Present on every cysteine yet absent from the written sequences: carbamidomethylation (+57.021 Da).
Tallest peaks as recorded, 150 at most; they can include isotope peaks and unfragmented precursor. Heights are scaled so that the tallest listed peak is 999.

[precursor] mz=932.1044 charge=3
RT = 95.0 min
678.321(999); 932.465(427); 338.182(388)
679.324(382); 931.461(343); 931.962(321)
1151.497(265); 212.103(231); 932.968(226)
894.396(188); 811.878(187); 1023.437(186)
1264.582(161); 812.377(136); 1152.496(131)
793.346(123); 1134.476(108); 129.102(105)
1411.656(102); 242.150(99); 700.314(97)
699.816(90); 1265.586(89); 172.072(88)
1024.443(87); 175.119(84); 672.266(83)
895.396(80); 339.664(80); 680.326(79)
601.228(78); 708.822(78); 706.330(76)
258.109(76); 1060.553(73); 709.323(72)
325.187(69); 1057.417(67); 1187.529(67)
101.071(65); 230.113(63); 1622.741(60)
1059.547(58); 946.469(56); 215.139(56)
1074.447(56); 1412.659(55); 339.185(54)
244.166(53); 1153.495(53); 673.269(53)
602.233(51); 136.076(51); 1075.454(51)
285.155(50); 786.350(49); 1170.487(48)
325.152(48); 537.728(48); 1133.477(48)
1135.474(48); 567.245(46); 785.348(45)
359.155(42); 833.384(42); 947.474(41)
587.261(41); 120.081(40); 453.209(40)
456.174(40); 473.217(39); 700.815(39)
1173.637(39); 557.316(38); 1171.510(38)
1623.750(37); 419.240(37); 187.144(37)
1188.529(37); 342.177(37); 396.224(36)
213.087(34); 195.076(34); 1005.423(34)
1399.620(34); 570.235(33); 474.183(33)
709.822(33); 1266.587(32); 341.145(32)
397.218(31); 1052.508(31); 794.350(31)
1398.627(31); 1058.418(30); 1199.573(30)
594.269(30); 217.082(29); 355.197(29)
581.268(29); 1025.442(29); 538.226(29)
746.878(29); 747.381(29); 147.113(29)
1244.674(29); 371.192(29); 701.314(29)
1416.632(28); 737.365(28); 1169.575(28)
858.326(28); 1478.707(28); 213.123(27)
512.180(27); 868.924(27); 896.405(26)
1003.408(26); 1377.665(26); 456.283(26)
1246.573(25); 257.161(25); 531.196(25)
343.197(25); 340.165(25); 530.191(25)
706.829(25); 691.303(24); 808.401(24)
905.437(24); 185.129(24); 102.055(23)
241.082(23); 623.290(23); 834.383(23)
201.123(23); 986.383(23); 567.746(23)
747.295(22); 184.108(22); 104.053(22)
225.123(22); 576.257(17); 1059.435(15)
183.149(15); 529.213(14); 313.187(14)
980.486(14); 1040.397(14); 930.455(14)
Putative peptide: GNLGMNCQQALQTLIQETDPGADYR as its M+1 isotope, fairly confident, 90%
Elemental formula: C115H185N35O42S2
Intensity explained: 58%
Backbone bonds with an ion: 21 of 24
Source protein: Golgi apparatus protein 1 (GLG1, Q92896)
Protein positions: 474-498
Organism: Homo sapiens
Stretches of unproven order: G1-N2, G21-A22
Fragment ions: 101.071 imm Q | 102.055 imm E | 104.053 imm M | 136.076 imm Y | 172.072 b2 | 175.119 y1 | 185.129 AL internal | 187.144 TL-28 internal | 212.103 QT-18 internal | 213.087 DP internal | 215.139 TL internal | 217.082 TD internal | 230.113 QT internal | 242.150 LQ internal | 257.161 a3 | 258.109 QE internal | 285.155 b3 | 313.187 QAL internal | 325.152 b4-17 | 325.187 LQT-18 internal | 338.182 y2 | 339.185 y2 13C | 339.664 y6^2 | 340.165 y6^2 13C | 341.145 DPGA internal | 342.177 b4 | 343.197 LQT internal | 359.155 QET internal | 371.192 IQE internal | 453.209 y3 | 456.283 LQTL internal | 473.217 b5 | 474.183 QETD internal | 531.196 NCQQ internal | 567.245 y10-18^2 | 567.746 y10-18^2 13C | 570.235 b6-17 | 576.257 y10^2 | 581.268 y5 | 587.261 b6 | 678.321 y6 | 679.324 y6 13C | 680.326 y6 13C2 | 747.295 b7 | 793.346 y7 | 794.350 y7 13C | 858.326 b8-17 | 894.396 y8 | 895.396 y8 13C | 896.405 y8 13C2 | 986.383 b9-17 | 1003.408 b9 | 1005.423 y9-18 | 1023.437 y9 | 1024.443 y9 13C | 1025.442 y9 13C2 | 1057.417 b10-17 | 1058.418 b10-17 13C | 1074.447 b10 | 1075.454 b10 13C | 1133.477 y10-18 | 1134.476 y10-17 | 1135.474 y10-17 13C | 1151.497 y10 | 1152.496 y10 13C | 1153.495 y10 13C2 | 1187.529 b11 | 1188.529 b11 13C | 1246.573 y11-18 | 1264.582 y11 | 1265.586 y11 13C | 1266.587 y11 13C2 | 1377.665 y12 | 1398.627 b13-18 | 1399.620 b13-17 | 1416.632 b13 | 1478.707 y13

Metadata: The sample was taken from Homo sapiens. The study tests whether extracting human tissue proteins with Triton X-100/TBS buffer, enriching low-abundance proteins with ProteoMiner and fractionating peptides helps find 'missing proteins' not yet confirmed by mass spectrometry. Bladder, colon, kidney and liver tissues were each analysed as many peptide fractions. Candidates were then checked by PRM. Sample conditions: material: kidney tissue; method: LC-MS/MS, Q Exactive HF. Peptides were produced with trypsin as the protease. Fragmentation used: HCD.